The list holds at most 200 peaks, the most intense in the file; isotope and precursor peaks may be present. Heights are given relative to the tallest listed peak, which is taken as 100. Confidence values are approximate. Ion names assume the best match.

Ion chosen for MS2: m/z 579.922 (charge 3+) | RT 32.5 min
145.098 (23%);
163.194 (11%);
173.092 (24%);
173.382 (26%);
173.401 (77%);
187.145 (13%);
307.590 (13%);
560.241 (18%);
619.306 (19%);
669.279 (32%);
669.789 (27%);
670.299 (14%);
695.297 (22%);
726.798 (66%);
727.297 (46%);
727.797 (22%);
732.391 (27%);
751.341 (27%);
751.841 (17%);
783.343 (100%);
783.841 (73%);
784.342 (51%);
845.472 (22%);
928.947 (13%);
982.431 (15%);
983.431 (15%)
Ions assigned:
- a2, 145.098
- b2, 173.092
- y9 2+, 560.241
- y11 2+, 669.279
- y12 2+, 726.798
- y12 2+ iso1, 727.297
- y12 2+ iso2, 727.797
- y13-CH4SO 2+, 751.341
- y13-CH4SO 2+ iso1, 751.841
- y13 2+, 783.343
- y13 2+ iso1, 783.841
- y13 2+ iso2, 784.342
- y8, 982.431
- y8 iso1, 983.431
Ranked matches:
- ATLDSMHQM(ox)ASGWMR, 50%
- ATLDSMHQMASGWM(ox)R, 35%
Too few site-determining ions to place the modification firmly.
Organism: Ferrimicrobium acidiphilum; Neutral mass: 1736.744 Da

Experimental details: Sample species: Ferrimicrobium acidiphilum DSM 19497. Conditions of this sample: run type: fraction series; strain: DSM 19497; material: cells; fraction: basic reverse phase fraction 02. Proteolysis was carried out with trypsin. The measurements used Orbitrap Fusion as the mass spectrometer and HCD for fragmentation.